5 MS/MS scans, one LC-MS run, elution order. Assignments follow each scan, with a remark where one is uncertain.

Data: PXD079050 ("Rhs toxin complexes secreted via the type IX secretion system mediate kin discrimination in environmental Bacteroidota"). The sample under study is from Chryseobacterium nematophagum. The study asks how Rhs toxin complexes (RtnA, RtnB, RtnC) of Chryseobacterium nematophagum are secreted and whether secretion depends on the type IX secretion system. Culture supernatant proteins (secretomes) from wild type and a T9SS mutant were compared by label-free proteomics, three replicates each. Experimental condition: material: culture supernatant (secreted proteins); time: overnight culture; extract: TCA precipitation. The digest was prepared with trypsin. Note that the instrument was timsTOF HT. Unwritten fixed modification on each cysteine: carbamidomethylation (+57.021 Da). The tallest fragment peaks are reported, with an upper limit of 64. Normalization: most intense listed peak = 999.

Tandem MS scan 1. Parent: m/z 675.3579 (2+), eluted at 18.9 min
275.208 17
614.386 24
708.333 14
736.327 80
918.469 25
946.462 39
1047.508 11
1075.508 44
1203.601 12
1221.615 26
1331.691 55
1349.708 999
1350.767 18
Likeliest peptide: RDTAYEPIEKK (highly likely)
Molecular formula: C59H96N16O20 | Calculated monoisotopic mass: 1348.6987 Da | Precursor error: +1.9 ppm | Backbone bonds with an ion: 4 of 10
Matched peaks:
m/z 1349.708: parent
m/z 736.327: b6
m/z 1075.508: b9
m/z 946.462: b8
m/z 918.469: a8
m/z 614.386: y5
m/z 275.208: y2
m/z 708.333: a6
m/z 1203.601: b10
m/z 1047.508: a9

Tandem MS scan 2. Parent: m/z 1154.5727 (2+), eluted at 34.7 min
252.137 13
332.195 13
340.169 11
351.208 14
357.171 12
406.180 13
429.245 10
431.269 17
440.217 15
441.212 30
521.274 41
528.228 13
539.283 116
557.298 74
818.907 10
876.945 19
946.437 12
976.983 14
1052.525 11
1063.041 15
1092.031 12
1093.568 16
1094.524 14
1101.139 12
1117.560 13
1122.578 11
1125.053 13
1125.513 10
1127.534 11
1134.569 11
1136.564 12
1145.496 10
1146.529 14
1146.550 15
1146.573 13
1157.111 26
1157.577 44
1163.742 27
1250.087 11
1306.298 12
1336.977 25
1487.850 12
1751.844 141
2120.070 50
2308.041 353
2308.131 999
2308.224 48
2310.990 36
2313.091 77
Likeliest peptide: TSPATVPTM(+15.99)GTSTSTAEQIVQGK (about even)
Matched peaks:
m/z 1751.844: y17
m/z 539.283: b6-H2O
m/z 557.298: b6
m/z 2120.070: y21
m/z 431.269: y4
m/z 440.217: b5-H2O
m/z 332.195: y3
m/z 357.171: b4
m/z 1122.578: parent-CH4SO 2+
m/z 818.907: y16-H2O 2+

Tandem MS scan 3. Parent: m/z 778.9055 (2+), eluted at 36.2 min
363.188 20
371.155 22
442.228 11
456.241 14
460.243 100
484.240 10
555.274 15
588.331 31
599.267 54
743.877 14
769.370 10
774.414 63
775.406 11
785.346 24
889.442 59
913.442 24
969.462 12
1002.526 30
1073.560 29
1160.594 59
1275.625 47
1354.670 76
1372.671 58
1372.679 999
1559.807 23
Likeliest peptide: AIPDSALDWKPSEK (almost certain)
Molecular formula: C70H109N17O23 | Calculated monoisotopic mass: 1555.7882 Da | Precursor error: +5.3 ppm | Backbone bonds with an ion: 10 of 13
Matched peaks:
m/z 460.243: y4
m/z 1354.670: y12-H2O
m/z 774.414: y6
m/z 889.442: y7
m/z 1160.594: y10
m/z 1372.671: y12
m/z 599.267: int PDSALD
m/z 1275.625: y11
m/z 588.331: y5
m/z 1002.526: y8
m/z 1073.560: y9
m/z 371.155: int PDSA
m/z 363.188: y3
m/z 555.274: b6
m/z 969.462: b9
m/z 442.228: y4-H2O
m/z 484.240: b5

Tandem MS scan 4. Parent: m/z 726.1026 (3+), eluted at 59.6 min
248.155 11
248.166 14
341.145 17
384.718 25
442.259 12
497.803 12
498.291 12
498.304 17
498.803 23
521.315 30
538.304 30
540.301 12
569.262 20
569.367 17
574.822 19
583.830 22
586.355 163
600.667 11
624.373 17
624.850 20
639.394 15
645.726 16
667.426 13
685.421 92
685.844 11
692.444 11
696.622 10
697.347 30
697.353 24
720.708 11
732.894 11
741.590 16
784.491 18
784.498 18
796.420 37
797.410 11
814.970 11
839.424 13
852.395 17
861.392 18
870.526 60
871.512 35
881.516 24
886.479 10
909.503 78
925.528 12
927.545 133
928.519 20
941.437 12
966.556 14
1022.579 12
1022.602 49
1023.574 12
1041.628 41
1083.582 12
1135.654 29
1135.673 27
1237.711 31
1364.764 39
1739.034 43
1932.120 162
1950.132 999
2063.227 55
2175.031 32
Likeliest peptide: IIPNEIDKVIIGSVVPQLTK (highly likely)
Molecular formula: C100H174N24O29 | Calculated monoisotopic mass: 2175.2879 Da | Precursor error: -0.9 ppm | Backbone bonds with an ion: 9 of 19
Matched peaks:
m/z 1950.132: y18
m/z 586.355: y5
m/z 1932.120: y18-H2O
m/z 685.421: y6
m/z 2063.227: y19
m/z 1739.034: y16
m/z 1041.628: y10
m/z 871.512: y8
m/z 521.315: y10 2+
m/z 697.347: int PNEIDK
m/z 1135.673: b10
m/z 784.491: y7
m/z 341.145: int PNE
m/z 966.556: y18-H2O 2+
m/z 667.426: y6-H2O
m/z 1023.574: b9 isotope
m/z 1022.579: b9

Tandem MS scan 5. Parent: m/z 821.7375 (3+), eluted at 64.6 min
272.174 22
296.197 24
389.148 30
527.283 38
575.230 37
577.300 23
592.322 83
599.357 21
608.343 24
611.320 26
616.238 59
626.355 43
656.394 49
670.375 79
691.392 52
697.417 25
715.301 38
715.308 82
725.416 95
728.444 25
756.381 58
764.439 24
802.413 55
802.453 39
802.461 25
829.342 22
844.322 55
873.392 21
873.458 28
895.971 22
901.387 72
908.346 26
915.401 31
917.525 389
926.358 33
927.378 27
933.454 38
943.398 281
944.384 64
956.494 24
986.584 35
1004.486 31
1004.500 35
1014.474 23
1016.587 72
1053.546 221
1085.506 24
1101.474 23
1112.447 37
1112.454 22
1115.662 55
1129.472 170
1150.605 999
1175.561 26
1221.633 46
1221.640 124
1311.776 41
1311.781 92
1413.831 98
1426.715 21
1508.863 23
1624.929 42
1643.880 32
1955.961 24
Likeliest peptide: NNPTQCEVWIAPPSLYLMMAK (highly likely)
Molecular formula: C110H171N27O31S3 | Calculated monoisotopic mass: 2462.1796 Da | Precursor error: +4.5 ppm | Backbone bonds with an ion: 8 of 20
Matched peaks:
m/z 1150.605: y10
m/z 943.398: b8
m/z 1053.546: y9
m/z 1129.472: b9
m/z 1221.640: y11
m/z 715.308: int PTQCEV
m/z 616.238: int PTQCE
m/z 756.381: y6
m/z 844.322: b7
m/z 527.283: y9 2+
m/z 575.230: int CEVW
m/z 1112.447: b9-NH3
m/z 926.358: b8-NH3
m/z 915.401: a8
m/z 389.148: int CEV
m/z 611.320: y11 2+
m/z 956.494: y8
m/z 1101.474: a9